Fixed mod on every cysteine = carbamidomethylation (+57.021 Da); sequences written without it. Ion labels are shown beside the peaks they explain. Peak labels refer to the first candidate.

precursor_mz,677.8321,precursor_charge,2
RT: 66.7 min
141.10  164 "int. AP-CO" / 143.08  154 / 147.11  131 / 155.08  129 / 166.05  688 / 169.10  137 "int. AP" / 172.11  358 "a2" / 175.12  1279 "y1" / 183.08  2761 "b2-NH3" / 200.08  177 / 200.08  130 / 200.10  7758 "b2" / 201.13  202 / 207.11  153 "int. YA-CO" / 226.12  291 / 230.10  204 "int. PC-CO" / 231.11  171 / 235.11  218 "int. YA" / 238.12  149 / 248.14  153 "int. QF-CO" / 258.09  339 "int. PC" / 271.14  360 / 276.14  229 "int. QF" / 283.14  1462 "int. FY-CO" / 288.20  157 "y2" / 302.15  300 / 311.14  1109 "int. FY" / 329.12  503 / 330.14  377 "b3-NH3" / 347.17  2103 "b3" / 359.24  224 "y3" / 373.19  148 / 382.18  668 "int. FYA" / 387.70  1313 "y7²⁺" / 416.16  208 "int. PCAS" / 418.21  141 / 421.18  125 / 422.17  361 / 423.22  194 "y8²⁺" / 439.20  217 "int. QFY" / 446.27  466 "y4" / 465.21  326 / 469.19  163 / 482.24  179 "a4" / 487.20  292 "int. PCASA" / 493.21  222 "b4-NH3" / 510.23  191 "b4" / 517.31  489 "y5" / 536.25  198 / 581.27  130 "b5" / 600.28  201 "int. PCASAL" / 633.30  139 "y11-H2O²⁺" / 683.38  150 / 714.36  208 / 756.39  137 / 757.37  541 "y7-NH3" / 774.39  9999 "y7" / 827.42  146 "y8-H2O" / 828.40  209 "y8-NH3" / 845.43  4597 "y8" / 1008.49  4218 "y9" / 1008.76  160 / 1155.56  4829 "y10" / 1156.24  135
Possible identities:
1. AQFYAPCASALR (0.99)
Modifications: only the fixed ones
Calculated monoisotopic mass: 1353.6500 Da
Source protein: Metal-dependent amidohydrolase (TAT secreted) (Rmet_0005, Q1LSI5)
Organism: Cupriavidus metallidurans
Observed mass: 1353.650 Da
Order not fixed by the main ion series: A1-Q2, P6-C7

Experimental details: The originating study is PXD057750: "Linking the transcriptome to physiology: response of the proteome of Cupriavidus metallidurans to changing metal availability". Origin (species): Cupriavidus metallidurans CH34. Sample conditions: medium: Tris-buffered mineral salt medium with sodium gluconate. Digestion of the proteins employed trypsin. How were the spectra acquired? On Orbitrap Exploris 480, using HCD.